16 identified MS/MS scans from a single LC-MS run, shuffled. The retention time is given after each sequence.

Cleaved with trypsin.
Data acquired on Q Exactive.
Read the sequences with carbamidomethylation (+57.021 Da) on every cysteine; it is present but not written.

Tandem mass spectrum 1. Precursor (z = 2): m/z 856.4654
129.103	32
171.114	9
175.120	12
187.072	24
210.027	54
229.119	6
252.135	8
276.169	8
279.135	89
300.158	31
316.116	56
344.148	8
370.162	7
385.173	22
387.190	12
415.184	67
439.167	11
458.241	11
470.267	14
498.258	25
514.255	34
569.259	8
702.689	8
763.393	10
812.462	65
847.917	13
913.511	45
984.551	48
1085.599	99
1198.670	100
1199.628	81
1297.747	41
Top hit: ADEVVITATPELANLR (very strong, 99%)
Ion assignments: y1 at 175.120, y7 at 812.462, y8 at 913.511, y9 at 984.551, y10 at 1085.599, y11 at 1198.670, y12 at 1297.747, b2 at 187.072, b3 at 316.116, b4 at 415.184, b5 at 514.255, a4 at 387.190, internal-EV at 229.119, internal-DEV at 344.148
Recorded at 102.5 min

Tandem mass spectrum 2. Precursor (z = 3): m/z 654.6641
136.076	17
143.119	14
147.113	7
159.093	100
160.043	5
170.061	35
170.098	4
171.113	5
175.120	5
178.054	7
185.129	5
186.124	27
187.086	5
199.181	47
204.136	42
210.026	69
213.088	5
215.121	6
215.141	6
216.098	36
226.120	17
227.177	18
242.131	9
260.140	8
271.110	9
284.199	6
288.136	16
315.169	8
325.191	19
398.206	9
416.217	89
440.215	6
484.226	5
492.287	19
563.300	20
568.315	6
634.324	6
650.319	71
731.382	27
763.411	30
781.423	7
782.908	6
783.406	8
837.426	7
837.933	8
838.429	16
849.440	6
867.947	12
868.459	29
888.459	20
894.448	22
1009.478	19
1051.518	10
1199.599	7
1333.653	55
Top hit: WTNVKPQVDMISFPDGK (very strong, 99%)
Ion assignments: y1 at 147.113, y2 at 204.136, y4 at 416.217, y6 at 650.319, y7 at 763.411, y8 at 894.448, y9 at 1009.478, y12 at 1333.653, y13++ at 731.382, y15++ at 837.933, y16++ at 888.459, b2 at 288.136, b10 at 1199.599, y2-H2O at 186.124, y4-H2O at 398.206, b4-NH3 at 484.226, b7-NH3 at 837.426, b9-NH3 at 1051.518, a2 at 260.140, internal-PD at 213.088, internal-TN at 216.098, internal-PQ at 226.120, internal-TNV at 315.169, internal-PQV at 325.191, internal-PQVD at 440.215, W immonium at 159.093, y15++ M+1 at 838.429
Recorded at 101.5 min

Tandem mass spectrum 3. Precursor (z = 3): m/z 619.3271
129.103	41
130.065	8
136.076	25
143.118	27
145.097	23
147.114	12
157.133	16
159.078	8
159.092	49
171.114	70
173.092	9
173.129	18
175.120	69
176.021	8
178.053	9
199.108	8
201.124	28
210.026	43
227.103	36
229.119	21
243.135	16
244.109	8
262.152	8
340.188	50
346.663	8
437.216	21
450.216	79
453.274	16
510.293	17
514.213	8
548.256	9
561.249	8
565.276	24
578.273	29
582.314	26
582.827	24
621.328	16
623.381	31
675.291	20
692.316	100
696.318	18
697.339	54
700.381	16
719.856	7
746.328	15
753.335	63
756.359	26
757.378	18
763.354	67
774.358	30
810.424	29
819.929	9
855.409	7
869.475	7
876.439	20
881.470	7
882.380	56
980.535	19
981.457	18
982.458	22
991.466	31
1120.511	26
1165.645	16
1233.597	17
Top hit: VALPELLEDLANQGMSR (very strong, 99%)
Ion assignments: y1 at 175.120, y2 at 262.152, y4 at 450.216, y5 at 578.273, y6 at 692.316, y6++ at 346.663, y7 at 763.354, y8 at 876.439, y9 at 991.466, y10 at 1120.511, y11 at 1233.597, b2 at 171.114, b5 at 510.293, b6 at 623.381, b9 at 980.535, y5-NH3 at 561.249, y6-NH3 at 675.291, y7-NH3 at 746.328, a2 at 143.118, internal-PE-CO at 199.108, internal-DL-CO at 201.124, internal-PE at 227.103, internal-DL at 229.119, internal-EL at 243.135, internal-LPE at 340.188, internal-LPEL at 453.274, internal-PELLE at 582.314, internal-PELLED at 697.339
Probable co-eluting peptide: TAETELEVVEGMQFDR, 3+, precursor 618.62. Ions: b2 at 173.092, y3 at 437.216, y4 at 565.276, y5 at 696.318, y6 at 753.335, b7 at 774.358, y7 at 882.380
Recorded at 126.0 min

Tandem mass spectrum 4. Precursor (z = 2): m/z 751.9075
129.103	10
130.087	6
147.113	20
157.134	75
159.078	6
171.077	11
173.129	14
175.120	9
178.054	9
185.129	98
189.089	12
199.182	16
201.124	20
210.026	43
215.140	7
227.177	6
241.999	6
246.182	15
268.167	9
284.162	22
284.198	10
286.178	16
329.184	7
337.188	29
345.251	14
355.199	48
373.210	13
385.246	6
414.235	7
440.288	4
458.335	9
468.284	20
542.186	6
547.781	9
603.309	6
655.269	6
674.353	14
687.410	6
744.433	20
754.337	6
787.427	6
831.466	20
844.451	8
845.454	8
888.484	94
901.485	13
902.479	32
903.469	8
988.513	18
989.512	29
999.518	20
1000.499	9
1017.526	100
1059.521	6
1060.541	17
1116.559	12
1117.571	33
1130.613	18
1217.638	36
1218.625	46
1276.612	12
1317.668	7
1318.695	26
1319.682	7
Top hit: AITSIEGSGNDLVVK (very strong, 99%)
Ion assignments: y1 at 147.113, y2 at 246.182, y3 at 345.251, y4 at 458.335, y6 at 687.410, y7 at 744.433, y8 at 831.466, y9 at 888.484, y10 at 1017.526, y11 at 1130.613, y12 at 1217.638, y13 at 1318.695, b2 at 185.129, b3 at 286.178, b4 at 373.210, y1-H2O at 129.103, y1-NH3 at 130.087, y10-H2O at 999.518, y10-NH3 at 1000.499, b3-H2O at 268.167, b4-H2O at 355.199, b5-H2O at 468.284, a2 at 157.134, internal-TS-H2O at 171.077, internal-SI-CO at 173.129, internal-TS at 189.089, internal-SI at 201.124, internal-IT at 215.140
Probable co-eluting peptide: ALVTGASGGIGEEIAR, 2+, precursor 750.91. Ions: y1 at 175.120, b3 at 284.198, b4 at 385.246, y6 at 674.353, y8 at 844.451, y10 at 988.513
Recorded at 76.9 min

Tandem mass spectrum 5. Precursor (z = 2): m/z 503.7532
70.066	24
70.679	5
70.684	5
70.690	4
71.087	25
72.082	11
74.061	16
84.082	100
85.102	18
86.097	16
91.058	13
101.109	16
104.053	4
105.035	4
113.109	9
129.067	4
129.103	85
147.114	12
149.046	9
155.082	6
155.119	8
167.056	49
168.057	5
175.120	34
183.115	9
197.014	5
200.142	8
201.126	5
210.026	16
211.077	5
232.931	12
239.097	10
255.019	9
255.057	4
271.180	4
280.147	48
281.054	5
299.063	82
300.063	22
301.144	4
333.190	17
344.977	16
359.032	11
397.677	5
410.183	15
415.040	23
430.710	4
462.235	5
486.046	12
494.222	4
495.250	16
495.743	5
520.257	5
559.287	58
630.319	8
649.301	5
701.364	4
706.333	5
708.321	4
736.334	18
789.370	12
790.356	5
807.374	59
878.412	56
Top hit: KAASEMVDR (very strong, 99%)
Ion assignments: y1 at 175.120, y4 at 520.257, y5 at 649.301, y6 at 736.334, y7 at 807.374, y8 at 878.412, b2 at 200.142, b3 at 271.180, y7-H2O at 789.370, y7-NH3 at 790.356, y8-H2O++ at 430.710, b2-NH3 at 183.115, a1 at 101.109, p-NH3++ at 495.250, V immonium at 72.082, K-NH3 immonium at 84.082, M immonium at 104.053
Recorded at 29.6 min

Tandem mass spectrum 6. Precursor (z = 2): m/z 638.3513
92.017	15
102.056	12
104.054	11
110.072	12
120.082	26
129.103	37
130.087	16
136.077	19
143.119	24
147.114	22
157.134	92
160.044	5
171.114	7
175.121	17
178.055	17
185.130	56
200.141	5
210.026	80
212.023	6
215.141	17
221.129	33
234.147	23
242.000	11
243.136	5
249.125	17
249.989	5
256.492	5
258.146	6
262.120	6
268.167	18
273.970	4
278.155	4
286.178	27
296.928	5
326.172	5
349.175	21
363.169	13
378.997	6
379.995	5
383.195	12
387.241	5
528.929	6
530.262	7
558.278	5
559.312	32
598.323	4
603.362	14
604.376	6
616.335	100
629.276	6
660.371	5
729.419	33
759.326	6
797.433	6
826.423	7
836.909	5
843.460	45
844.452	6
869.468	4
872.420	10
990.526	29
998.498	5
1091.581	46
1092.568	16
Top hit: AITFNIGPIDSK (very strong, 99%)
Ion assignments: y1 at 147.114, y2 at 234.147, y3 at 349.175, y5 at 559.312, y6 at 616.335, y7 at 729.419, y8 at 843.460, y9 at 990.526, y10 at 1091.581, b2 at 185.130, b3 at 286.178, b6 at 660.371, y1-H2O at 129.103, y1-NH3 at 130.087, y6-H2O at 598.323, b3-H2O at 268.167, b5-NH3 at 530.262, a2 at 157.134, internal-IG-CO at 143.119, internal-IG at 171.114, internal-IT at 215.141, internal-TF-CO at 221.129, internal-TF at 249.125, internal-FN at 262.120, internal-PID at 326.172, internal-TFN at 363.169, internal-GPID at 383.195, F immonium at 120.082
Recorded at 95.4 min

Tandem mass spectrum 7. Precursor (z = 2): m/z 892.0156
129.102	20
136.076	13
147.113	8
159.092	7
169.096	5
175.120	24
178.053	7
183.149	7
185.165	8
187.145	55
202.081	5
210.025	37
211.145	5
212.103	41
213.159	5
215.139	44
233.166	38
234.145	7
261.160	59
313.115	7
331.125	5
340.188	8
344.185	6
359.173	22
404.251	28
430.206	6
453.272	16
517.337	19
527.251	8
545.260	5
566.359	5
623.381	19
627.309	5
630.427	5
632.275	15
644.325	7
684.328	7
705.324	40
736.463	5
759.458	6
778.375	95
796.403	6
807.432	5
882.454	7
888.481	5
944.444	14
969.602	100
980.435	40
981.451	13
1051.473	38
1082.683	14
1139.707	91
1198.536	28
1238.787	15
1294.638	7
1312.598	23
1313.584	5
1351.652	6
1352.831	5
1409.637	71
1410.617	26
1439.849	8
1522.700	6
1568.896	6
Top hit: TIESNVGLPLEIIGLSK (very strong, 99%)
Ion assignments: y1 at 147.113, y2 at 234.145, y4 at 404.251, y5 at 517.337, y6 at 630.427, y7 at 759.458, y9 at 969.602, y10 at 1082.683, y11 at 1139.707, y12 at 1238.787, y13 at 1352.831, y14 at 1439.849, y15 at 1568.896, b2 at 215.139, b3 at 344.185, b5 at 545.260, b6 at 644.325, y1-H2O at 129.102, b5-H2O at 527.251, b7-NH3 at 684.328, a2 at 187.145, internal-ESN-H2O at 313.115, internal-ESN at 331.125, internal-PLE at 340.188, internal-LPLE at 453.272, internal-PLEII at 566.359, internal-PLEIIG at 623.381
Probable co-eluting peptide: FLLPNFASDPFETER, 2+, precursor 891.94. Ions: y1 at 175.120, b2 at 261.160, y6 at 778.375, y8 at 980.435, y9 at 1051.473, y10 at 1198.536, y12 at 1409.637
Recorded at 120.7 min

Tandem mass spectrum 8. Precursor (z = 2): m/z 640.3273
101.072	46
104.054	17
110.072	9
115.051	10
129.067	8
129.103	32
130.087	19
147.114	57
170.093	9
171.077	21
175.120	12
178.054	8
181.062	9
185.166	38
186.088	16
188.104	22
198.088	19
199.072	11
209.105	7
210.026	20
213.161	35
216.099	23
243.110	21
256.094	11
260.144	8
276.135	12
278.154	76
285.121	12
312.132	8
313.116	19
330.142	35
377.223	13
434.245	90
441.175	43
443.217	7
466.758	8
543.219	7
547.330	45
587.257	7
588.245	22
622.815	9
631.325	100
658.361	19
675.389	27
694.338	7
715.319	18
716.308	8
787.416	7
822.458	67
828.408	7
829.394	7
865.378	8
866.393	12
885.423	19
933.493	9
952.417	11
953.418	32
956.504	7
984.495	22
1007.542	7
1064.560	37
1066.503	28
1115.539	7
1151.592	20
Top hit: QSGGQFQIGVMK (very strong, 99%)
Ion assignments: y1 at 147.114, y2 at 278.154, y3 at 377.223, y4 at 434.245, y5 at 547.330, y6 at 675.389, y7 at 822.458, y9 at 1007.542, y10 at 1064.560, y11 at 1151.592, b2 at 216.099, b4 at 330.142, y1-H2O at 129.103, y1-NH3 at 130.087, y2-H2O at 260.144, y6-NH3 at 658.361, y8-NH3 at 933.493, b2-H2O at 198.088, b2-NH3 at 199.072, b3-NH3 at 256.094, b4-H2O at 312.132, b4-NH3 at 313.116, b5-NH3 at 441.175, b6-H2O at 587.257, b6-NH3 at 588.245, b7-H2O at 715.319, b7-NH3 at 716.308, b8-H2O at 828.408, b8-NH3 at 829.394, b9-H2O at 885.423, b10-H2O at 984.495, b11-H2O at 1115.539, a1 at 101.072, a2 at 188.104, p-H2O++ at 631.325, internal-GG at 115.051, internal-GQ at 186.088, internal-GGQ at 243.110, internal-QF at 276.135, M immonium at 104.054
Recorded at 69.8 min

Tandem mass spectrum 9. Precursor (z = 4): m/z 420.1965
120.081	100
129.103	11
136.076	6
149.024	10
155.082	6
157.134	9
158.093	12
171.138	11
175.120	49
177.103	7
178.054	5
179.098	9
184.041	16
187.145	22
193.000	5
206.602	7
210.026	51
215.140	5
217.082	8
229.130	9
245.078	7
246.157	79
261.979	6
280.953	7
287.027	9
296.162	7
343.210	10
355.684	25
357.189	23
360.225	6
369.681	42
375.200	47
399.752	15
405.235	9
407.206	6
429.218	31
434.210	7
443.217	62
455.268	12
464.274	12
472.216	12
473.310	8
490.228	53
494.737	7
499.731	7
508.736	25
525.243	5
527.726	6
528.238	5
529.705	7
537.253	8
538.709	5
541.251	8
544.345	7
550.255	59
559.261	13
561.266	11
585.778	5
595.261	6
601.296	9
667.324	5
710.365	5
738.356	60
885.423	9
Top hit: TLDRDHFMTADEAR (very strong, 99%)
Ion assignments: y1 at 175.120, y2 at 246.157, y3 at 375.200, y4 at 490.228, y5 at 561.266, b2 at 215.140, b5 at 601.296, b6 at 738.356, b6++ at 369.681, b7 at 885.423, b7++ at 443.217, b8++ at 508.736, b9++ at 559.261, y1-NH3 at 158.093, y2-NH3 at 229.130, y3-H2O at 357.189, y3-H2O++ at 179.098, y4-H2O at 472.216, b7-H2O++ at 434.210, b8-H2O++ at 499.731, b9-H2O++ at 550.255, b10-H2O++ at 585.778, a2 at 187.145, a6 at 710.365, internal-DE-CO at 217.082, internal-DE at 245.078, F immonium at 120.081
Recorded at 75.0 min

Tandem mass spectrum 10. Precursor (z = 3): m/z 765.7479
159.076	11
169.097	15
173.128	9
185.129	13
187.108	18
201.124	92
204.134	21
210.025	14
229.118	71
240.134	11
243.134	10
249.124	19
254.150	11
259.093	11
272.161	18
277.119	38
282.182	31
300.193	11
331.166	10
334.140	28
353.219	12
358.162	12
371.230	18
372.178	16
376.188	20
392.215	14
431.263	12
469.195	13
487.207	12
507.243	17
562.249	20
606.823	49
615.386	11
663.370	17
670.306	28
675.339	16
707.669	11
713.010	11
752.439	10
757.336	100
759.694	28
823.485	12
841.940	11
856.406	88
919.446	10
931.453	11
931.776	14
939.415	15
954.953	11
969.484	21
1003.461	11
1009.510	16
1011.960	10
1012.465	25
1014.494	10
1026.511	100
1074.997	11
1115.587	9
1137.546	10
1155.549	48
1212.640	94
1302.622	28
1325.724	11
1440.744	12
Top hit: VSIALEELDLPYEAHAINIGK (very strong, 99%)
Ion assignments: y2 at 204.134, y4 at 431.263, y6 at 615.386, y7 at 752.439, y8 at 823.485, y10 at 1115.587, y11 at 1212.640, y11++ at 606.823, y12 at 1325.724, y12++ at 663.370, y13 at 1440.744, y15++ at 841.940, b2 at 187.108, b3 at 300.193, b4 at 371.230, b2-H2O at 169.097, b3-H2O at 282.182, b4-H2O at 353.219, internal-SIA-H2O at 254.150, internal-SIA at 272.161, internal-ELD at 358.162, internal-LEE at 372.178, internal-EELD at 487.207
Probable co-eluting peptide: DIFEGLVSYDSTGK, 2+, precursor 765.87. Ions: b2 at 229.118, b3 at 376.188, y4 at 392.215, y5 at 507.243, b5 at 562.249, y6 at 670.306, b6 at 675.339, y7 at 757.336, y8 at 856.406, y10 at 1026.511, y11 at 1155.549, y12 at 1302.622
Recorded at 117.9 min

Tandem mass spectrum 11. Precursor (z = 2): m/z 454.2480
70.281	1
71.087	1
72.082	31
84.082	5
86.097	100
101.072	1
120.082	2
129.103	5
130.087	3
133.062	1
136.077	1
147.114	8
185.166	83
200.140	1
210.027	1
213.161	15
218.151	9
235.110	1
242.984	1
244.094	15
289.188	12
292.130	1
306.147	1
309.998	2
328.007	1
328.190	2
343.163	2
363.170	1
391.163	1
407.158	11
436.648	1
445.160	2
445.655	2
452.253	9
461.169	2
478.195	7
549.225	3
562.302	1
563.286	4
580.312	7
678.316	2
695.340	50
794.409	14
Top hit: LVDQYAAK (very strong, 99%)
Ion assignments: y1 at 147.114, y2 at 218.151, y3 at 289.188, y4 at 452.253, y5 at 580.312, y6 at 695.340, y7 at 794.409, b2 at 213.161, b3 at 328.190, y1-H2O at 129.103, y1-NH3 at 130.087, y2-H2O at 200.140, y5-NH3 at 563.286, y6-NH3 at 678.316, a2 at 185.166, internal-YA at 235.110, internal-DQ at 244.094, internal-QY at 292.130, internal-YAA at 306.147, internal-VDQ at 343.163, internal-QYA at 363.170, internal-DQY at 407.158, internal-DQYA at 478.195, V immonium at 72.082, K-NH3 immonium at 84.082, L/I immonium at 86.097, Q immonium at 101.072, Y immonium at 136.077
Recorded at 35.4 min

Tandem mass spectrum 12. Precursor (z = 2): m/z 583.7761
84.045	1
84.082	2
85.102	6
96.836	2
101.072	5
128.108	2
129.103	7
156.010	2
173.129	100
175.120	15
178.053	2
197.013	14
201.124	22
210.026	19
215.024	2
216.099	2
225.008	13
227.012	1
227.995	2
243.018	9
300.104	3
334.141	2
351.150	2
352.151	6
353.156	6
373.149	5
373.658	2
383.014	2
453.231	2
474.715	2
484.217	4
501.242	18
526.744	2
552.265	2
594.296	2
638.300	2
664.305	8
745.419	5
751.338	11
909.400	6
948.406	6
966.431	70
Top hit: TVGGTSYPNDR (very strong, 99%)
Ion assignments: y1 at 175.120, y4 at 501.242, y5 at 664.305, y6 at 751.338, y8 at 909.400, y9 at 966.431, b2 at 201.124, y4-NH3 at 484.217, y9-H2O at 948.406, y9-H2O++ at 474.715, a2 at 173.129, internal-GGT at 216.099, internal-TSY-H2O at 334.141, internal-TSY at 352.151
Recorded at 33.1 min

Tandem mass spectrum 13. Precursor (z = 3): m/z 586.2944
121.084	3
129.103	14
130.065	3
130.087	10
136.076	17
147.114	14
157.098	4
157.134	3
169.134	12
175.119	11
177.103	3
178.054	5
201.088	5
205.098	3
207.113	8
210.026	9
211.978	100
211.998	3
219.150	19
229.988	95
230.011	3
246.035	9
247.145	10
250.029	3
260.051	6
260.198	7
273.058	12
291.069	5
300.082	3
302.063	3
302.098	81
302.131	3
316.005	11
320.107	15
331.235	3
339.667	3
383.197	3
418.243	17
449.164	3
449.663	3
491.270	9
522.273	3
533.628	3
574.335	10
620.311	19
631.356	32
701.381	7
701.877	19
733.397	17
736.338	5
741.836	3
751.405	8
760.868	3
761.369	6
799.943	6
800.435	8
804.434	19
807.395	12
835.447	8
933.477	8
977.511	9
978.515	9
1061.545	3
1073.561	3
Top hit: VFFTNSGAEALECAIK (strong, 90%)
Ion assignments: y1 at 147.114, y2 at 260.198, y3 at 331.235, y4 at 491.270, y5 at 620.311, y6 at 733.397, y7 at 804.434, y8 at 933.477, y10 at 1061.545, b2 at 247.145, y1-H2O at 129.103, y1-NH3 at 130.087, b7-NH3 at 736.338, a2 at 219.150
Recorded at 107.3 min

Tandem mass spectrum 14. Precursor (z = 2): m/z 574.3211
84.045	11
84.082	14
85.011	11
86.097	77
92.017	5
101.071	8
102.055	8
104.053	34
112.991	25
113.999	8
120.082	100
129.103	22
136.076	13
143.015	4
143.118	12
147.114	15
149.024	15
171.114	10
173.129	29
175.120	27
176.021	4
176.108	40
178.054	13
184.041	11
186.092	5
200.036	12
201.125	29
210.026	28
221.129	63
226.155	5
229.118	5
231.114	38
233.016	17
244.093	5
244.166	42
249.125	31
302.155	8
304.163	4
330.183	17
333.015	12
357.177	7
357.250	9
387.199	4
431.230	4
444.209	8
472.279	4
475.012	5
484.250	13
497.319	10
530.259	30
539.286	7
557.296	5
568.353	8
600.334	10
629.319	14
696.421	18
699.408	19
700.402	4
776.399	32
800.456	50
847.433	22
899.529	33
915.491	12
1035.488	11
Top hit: FTVTVQDLPK (very strong, 99%)
Ion assignments: y1 at 147.114, y2 at 244.166, y3 at 357.250, y4 at 472.279, y5 at 600.334, y6 at 699.408, y7 at 800.456, y8 at 899.529, b2 at 249.125, y1-H2O at 129.103, y2-H2O at 226.155, b2-H2O at 231.114, b3-H2O at 330.183, b4-H2O at 431.230, a2 at 221.129, internal-TV-CO at 173.129, internal-TV at 201.125, internal-DL at 229.118, internal-QD at 244.093, internal-QDL at 357.177, internal-TVQD at 444.209, Q-NH3 immonium at 84.045, K-NH3 immonium at 84.082, L/I immonium at 86.097, Q immonium at 101.071, F immonium at 120.082
Recorded at 82.1 min

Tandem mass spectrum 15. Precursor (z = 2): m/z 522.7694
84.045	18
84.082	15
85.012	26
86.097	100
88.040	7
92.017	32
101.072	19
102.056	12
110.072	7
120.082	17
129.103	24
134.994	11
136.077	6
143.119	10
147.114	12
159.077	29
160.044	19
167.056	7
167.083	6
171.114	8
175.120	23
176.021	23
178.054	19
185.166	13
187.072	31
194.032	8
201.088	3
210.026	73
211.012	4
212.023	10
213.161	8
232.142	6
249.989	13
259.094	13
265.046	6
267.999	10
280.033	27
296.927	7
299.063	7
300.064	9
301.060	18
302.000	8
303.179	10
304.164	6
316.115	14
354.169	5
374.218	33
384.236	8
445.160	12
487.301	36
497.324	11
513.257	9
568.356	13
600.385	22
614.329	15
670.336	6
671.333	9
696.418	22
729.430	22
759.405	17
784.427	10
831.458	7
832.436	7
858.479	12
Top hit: DAEELIAAGR (very strong, 99%)
Ion assignments: y1 at 175.120, y2 at 232.142, y3 at 303.179, y4 at 374.218, y5 at 487.301, y6 at 600.385, y7 at 729.430, y8 at 858.479, b2 at 187.072, b3 at 316.115, b4 at 445.160, b6 at 671.333, a1 at 88.040, a2 at 159.077, E-H2O immonium at 84.045, L/I immonium at 86.097, E immonium at 102.056
Probable co-eluting peptide: RQVIAQIGNENVVK, 3+, precursor 523.30. Ions: y1 at 147.114, b3 at 384.236, b4 at 497.324, b5 at 568.356, b6 at 696.418, y7 at 759.405
Recorded at 72.8 min

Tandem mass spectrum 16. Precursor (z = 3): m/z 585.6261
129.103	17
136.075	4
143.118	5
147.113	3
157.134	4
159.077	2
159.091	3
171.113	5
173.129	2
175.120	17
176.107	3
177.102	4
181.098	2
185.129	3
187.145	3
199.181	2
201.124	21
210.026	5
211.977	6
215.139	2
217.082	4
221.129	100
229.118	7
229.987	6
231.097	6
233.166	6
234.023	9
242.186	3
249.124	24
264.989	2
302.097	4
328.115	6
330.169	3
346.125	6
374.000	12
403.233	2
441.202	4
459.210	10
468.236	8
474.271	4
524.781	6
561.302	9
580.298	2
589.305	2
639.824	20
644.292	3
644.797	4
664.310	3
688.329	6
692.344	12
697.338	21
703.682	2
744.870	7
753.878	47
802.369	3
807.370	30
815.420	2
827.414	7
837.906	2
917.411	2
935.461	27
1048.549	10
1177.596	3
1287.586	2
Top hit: TFLDTEIKDMSALDR (very strong, 99%)
Ion assignments: y1 at 175.120, y3 at 403.233, y4 at 474.271, y5 at 561.302, y6 at 692.344, y7 at 807.370, y8 at 935.461, y8++ at 468.236, y9 at 1048.549, y9++ at 524.781, y10 at 1177.596, y10++ at 589.305, y11++ at 639.824, y12++ at 697.338, y13++ at 753.878, y14++ at 827.414, b2 at 249.124, y10-H2O++ at 580.298, y12-H2O++ at 688.329, y13-H2O++ at 744.870, a2 at 221.129, internal-AL-CO at 157.134, internal-SA at 159.077, internal-AL at 185.129, internal-LD-CO at 201.124, internal-DT at 217.082, internal-LD at 229.118, internal-TE at 231.097, internal-IK at 242.186, internal-DTE-H2O at 328.115, internal-LDT at 330.169, internal-DTE at 346.125, internal-LDTE at 459.210
Recorded at 115.9 min